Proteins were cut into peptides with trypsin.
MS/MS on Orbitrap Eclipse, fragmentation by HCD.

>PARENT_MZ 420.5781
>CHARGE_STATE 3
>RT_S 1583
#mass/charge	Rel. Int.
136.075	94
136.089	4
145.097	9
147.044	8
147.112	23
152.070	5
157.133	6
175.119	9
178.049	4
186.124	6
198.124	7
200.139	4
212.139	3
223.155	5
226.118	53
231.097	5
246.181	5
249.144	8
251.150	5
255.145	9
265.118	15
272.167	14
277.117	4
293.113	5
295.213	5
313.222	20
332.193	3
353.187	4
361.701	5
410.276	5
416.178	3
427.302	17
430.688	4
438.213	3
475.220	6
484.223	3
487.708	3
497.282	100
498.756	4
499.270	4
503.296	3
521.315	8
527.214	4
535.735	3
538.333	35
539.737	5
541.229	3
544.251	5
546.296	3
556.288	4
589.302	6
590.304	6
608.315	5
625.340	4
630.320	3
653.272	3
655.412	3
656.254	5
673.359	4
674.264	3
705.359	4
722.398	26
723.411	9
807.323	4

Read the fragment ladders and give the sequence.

For the precursor at m/z 420.5781 in charge state 3+, the neutral mass is 1258.712 Da.

The y series is read from the C-terminus and starts from water plus a proton (19.018):
y1 175.119: +156.101 = R
y2 272.167: +97.048 = P
y4 497.282: +225.115 = a gap consistent with P + Q
y5 625.340: +128.058 = Q
y6 722.398: +97.058 = P
Last y ion to MH+: 537.32 = a gap of unknown composition

b series, read from the N-terminus, beginning at a proton (1.007):
b2 200.139: +199.132 = a gap consistent with A + K
b3 313.222: +113.083 = L/I
b4 410.276: +97.054 = P
b5 538.333: +128.057 = Q

These singly charged ions give only part of the sequence: [gap 199.132]LPQPQ[gap 225.115]PR. Any L could be I.

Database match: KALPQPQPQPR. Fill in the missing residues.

199.132 Da is KA, whose residues add up to 199.132.
225.115 Da is PQ, whose residues add up to 225.111.
The whole peptide comes to 1258.715 Da, against 1258.712 measured.

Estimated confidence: high, 99%
What each peak is: 175.12 is y(1), 198.12 is PQ-CO internal, 200.14 is b(2), 226.12 is PQ internal, 249.14 is y(4)^2+, 255.15 is y(2)-NH3, 272.17 is y(2), 295.21 is b(3)-H2O, 313.22 is b(3), 353.19 is y(6)-NH3^2+, 361.70 is y(6)^2+, 410.28 is b(4), 497.28 is y(4), 538.33 is b(5), 608.32 is y(5)-NH3, 625.34 is y(5), 705.36 is y(6)-NH3, 722.40 is y(6)